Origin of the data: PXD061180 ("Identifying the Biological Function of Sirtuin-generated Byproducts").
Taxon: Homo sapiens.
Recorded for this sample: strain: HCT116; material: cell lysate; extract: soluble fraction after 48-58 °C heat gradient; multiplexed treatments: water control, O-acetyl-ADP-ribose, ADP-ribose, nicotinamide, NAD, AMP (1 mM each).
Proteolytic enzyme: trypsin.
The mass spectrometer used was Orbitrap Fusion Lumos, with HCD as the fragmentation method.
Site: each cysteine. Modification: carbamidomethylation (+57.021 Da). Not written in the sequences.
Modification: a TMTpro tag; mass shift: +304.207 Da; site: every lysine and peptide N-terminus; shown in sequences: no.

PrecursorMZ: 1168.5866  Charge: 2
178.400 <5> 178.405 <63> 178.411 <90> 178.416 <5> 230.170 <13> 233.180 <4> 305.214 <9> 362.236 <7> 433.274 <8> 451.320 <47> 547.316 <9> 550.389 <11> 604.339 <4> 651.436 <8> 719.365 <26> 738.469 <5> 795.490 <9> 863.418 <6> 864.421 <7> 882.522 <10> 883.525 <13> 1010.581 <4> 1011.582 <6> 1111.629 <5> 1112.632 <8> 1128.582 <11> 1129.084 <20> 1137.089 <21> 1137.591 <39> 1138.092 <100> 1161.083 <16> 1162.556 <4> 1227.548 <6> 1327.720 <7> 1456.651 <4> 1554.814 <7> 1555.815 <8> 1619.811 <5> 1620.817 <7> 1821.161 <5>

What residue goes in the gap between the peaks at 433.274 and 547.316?
The residue matching the gap of 114.042 is asparagine (N), residue mass 114.043.

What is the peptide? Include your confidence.
GANGDGSM(+15.99)SQTQSGSTVK
Estimated confidence: 0.99
Alternative assignments: none in contention

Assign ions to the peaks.
451.320	y1+
550.389	y2+
651.436	y3+
738.469	y4+
795.490	y5+
882.522	y6+
1010.581	y7+
1111.629	y8+
362.236	b1+
433.274	b2+
547.316	b3+
604.339	b4+
719.365	b5+
863.418	b7+
305.214	intact tag

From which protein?
Protease 1 (P15636, Achromobacter lyticus), residues 294 to 311.

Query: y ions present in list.
y1, y2, y3, y4, y5, y6, y7 and y8.

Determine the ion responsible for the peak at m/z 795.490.
The ion y5+ gives the peak at m/z 795.490; it corresponds to the last 5 residues (GSTVK), charge 1+.

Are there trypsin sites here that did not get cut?
No, none.